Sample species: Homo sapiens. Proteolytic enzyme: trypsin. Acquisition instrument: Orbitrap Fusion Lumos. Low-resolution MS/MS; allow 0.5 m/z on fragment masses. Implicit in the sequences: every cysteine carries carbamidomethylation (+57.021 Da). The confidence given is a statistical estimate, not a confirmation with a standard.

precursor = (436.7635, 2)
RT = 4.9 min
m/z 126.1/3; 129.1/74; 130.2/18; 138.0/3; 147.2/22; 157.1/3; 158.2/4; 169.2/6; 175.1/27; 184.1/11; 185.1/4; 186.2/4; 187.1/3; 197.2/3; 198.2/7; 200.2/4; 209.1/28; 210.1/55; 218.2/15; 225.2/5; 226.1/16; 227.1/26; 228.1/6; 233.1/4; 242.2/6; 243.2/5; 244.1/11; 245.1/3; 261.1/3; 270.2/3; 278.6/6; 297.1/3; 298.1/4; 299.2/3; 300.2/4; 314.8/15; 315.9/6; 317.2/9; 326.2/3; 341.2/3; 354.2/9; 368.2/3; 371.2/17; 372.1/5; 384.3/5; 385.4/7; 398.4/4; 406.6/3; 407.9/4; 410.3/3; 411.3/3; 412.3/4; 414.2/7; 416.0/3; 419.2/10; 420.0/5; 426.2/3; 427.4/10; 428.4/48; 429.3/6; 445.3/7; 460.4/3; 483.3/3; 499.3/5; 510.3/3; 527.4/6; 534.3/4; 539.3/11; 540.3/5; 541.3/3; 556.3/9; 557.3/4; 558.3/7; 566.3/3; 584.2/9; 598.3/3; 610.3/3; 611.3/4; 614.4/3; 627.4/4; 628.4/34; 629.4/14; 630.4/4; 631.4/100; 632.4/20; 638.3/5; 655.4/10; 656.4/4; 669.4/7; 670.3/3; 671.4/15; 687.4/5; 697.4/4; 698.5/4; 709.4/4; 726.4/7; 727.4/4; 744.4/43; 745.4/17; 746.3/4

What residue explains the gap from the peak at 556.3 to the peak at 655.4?
The interval measures 99.1 and matches valine (V), residue mass 99.1.

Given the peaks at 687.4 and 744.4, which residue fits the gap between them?
It works out to 57.0, which fits glycine (G) (residue mass 57.0).

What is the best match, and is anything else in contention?
KGELQVAK
Conf.: very high, 99%
Other candidates: none in contention

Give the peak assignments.
147.2: y1+, 218.2: y2+, 317.2: y3+, 445.3: y4+, 558.3: y5+, 687.4: y6+, 744.4: y7+, 186.2: b2+, 556.3: b5+, 655.4: b6+, 129.1: y1-H2O+, 200.2: y2-H2O+, 300.2: y3-NH3+, 169.2: b2-NH3+, 297.1: b3-H2O+, 298.1: b3-NH3+, 410.3: b4-H2O+, 539.3: b5-NH3+, 638.3: b6-NH3+, 709.4: b7-NH3+, 158.2: a2+, 557.3: b5+ M+1, 656.4: b6+ M+1, 745.4: y7+ M+1

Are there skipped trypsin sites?
The enzyme failed to cut after K1, giving a count of 1.